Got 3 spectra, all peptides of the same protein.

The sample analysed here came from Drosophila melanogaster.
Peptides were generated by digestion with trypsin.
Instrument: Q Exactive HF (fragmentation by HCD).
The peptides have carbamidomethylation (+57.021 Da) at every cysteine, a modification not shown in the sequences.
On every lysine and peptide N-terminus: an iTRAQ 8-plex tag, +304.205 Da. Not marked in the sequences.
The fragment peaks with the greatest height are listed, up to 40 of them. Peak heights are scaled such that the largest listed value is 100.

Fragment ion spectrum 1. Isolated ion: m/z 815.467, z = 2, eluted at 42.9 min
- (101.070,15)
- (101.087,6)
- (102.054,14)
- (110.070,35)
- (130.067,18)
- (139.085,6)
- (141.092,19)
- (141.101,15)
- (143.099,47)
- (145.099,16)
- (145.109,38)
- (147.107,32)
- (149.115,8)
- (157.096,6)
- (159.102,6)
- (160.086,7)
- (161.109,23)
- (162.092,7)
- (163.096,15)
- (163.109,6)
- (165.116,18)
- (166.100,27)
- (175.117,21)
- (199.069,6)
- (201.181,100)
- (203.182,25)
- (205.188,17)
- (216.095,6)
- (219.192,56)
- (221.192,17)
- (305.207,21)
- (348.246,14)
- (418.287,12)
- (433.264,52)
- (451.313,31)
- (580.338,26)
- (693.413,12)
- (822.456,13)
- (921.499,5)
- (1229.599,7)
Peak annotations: 451.313 is y1 +K, 433.264 is b1 +Q, 580.338 is b2 +F, 693.413 is b3 +I, 822.456 is b4 +E, 101.070 is Q immonium, 102.054 is E immonium, 305.207 is cleaved tag
Hits:
  QFIEVEEK, high, 98%

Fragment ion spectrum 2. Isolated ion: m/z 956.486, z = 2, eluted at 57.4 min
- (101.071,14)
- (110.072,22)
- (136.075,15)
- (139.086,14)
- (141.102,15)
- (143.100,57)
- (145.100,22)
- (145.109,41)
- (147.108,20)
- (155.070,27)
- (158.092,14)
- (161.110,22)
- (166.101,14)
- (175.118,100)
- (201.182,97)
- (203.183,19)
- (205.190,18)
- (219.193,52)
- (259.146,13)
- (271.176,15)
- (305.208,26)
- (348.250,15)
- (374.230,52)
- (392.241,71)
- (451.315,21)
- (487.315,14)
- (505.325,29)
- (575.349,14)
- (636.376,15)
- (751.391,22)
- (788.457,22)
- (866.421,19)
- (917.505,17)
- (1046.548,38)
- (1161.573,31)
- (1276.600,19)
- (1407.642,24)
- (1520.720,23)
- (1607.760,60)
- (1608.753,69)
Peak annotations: 175.118 is y1 +R, 575.349 is y5, 788.457 is y7 +NV, 917.505 is y8 +E, 1046.548 is y9 +E, 1161.573 is y10 +D, 1276.600 is y11 +D, 1407.642 is y12 +M, 1520.720 is y13 +L, 392.241 is b1 +S, 505.325 is b2 +L, 636.376 is b3 +M, 751.391 is b4 +D, 866.421 is b5 +D, 158.092 is y1-NH3, 271.176 is y2-NH3, 487.315 is b2-H2O, 1607.760 is b12-NH3, 1608.753 is b12-NH3 isotope
Hits:
  SLMDDEENVSSLLR, high, 99%

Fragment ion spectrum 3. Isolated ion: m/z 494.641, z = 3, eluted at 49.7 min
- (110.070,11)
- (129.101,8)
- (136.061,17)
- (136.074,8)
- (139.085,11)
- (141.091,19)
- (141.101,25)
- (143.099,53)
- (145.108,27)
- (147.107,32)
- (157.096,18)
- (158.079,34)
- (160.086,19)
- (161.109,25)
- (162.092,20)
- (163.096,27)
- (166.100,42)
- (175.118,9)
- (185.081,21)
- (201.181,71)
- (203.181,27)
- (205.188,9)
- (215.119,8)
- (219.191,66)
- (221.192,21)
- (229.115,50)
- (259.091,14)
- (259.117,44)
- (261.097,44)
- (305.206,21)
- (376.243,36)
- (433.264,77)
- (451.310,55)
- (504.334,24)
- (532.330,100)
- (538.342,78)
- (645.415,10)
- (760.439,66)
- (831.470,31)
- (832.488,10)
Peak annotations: 451.310 is y1 +K, 538.342 is y2 +S, 376.243 is b1 +A, 433.264 is b2 +G, 532.330 is b3 +V, 645.415 is b4 +I, 760.439 is b5 +D, 831.470 is b6 +A, 504.334 is a3, 305.206 is cleaved tag
Hits:
  AGVIDALSK, high, 99%

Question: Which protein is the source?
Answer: arginine kinase (Argk3, Q9VF23).

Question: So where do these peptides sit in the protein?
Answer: AGVIDALSK (18-26), SLMDDEENVSSLLR (104-117), QFIEVEEK (237-244).

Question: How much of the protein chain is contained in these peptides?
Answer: Residues covered: 31; residues in the protein: 457; coverage: 7%.